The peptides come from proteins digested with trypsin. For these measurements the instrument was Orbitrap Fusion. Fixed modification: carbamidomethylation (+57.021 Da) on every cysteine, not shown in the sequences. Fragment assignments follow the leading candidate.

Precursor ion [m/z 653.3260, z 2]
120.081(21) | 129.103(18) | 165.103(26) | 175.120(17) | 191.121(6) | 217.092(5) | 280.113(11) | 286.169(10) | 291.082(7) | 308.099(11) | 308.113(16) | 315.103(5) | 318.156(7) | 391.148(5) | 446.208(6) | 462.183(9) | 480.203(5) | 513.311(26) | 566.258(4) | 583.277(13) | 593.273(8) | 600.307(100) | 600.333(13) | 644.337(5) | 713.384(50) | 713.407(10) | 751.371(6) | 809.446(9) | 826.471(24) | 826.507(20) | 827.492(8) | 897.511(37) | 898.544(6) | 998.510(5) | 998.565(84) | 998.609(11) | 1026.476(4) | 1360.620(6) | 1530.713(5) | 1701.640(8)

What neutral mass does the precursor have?
1304.637 Da; that is (m/z − 1.00728) times 2.

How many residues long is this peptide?
Peptide length = 11 residues.

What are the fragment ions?
175.120 (y1), 600.307 (y5), 713.384 (y6), 826.471 (y7), 897.511 (y8), 998.565 (y9), 593.273 (b5), 583.277 (y5-NH3), 809.446 (y7-NH3), 391.148 (b3-H2O), 462.183 (b4-H2O), 998.510 (b9-H2O), 280.113 (a2), 644.337 (p-H2O^2+), 446.208 (int(CTAL)), 120.081 (imm(F))

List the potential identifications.
FCTALLPVNDR (almost certain, 99%)

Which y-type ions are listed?
y1, y5, y6, y7, y8 and y9.